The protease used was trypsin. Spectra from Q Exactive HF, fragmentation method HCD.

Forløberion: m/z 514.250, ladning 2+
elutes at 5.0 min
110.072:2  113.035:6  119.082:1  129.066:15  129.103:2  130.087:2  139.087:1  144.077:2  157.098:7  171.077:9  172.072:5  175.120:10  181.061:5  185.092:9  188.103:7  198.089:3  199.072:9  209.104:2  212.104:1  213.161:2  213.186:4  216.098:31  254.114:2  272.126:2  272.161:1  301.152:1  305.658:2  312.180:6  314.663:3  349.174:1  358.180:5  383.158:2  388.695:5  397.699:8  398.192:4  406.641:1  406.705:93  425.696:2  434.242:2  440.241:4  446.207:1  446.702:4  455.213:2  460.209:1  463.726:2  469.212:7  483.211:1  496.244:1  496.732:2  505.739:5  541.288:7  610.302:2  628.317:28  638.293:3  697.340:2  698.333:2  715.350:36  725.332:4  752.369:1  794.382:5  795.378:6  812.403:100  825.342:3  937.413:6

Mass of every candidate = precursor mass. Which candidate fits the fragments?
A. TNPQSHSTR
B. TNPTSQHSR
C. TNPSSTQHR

It is C, TNPSSTQHR. Count of matched b and y ions: 7 for A, 7 for B and 12 for C.

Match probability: 99%
Identified fragments: 110.072 = H immonium | 157.098 = int PS-CO | 175.120 = y1 | 185.092 = int PS | 188.103 = a2 | 198.089 = b2-H2O | 199.072 = b2-NH3 | 212.104 = int NP | 216.098 = b2 | 254.114 = int PSS-H2O | 272.126 = int PSS | 305.658 = y5-H2O^2 | 312.180 = y2 | 314.663 = y5^2 | 349.174 = y6-H2O^2 | 358.180 = y6^2 | 383.158 = b4-NH3 | 397.699 = y7-H2O^2 | 398.192 = y7-NH3^2 | 406.705 = y7^2 | 440.241 = y3 | 455.213 = y8-NH3^2 | 463.726 = y8^2 | 469.212 = b5-H2O | 505.739 = prec-NH3^2 | 541.288 = y4 | 610.302 = y5-H2O | 628.317 = y5 | 638.293 = int PSSTQH | 697.340 = y6-H2O | 698.333 = y6-NH3 | 715.350 = y6 | 795.378 = y7-NH3 | 812.403 = y7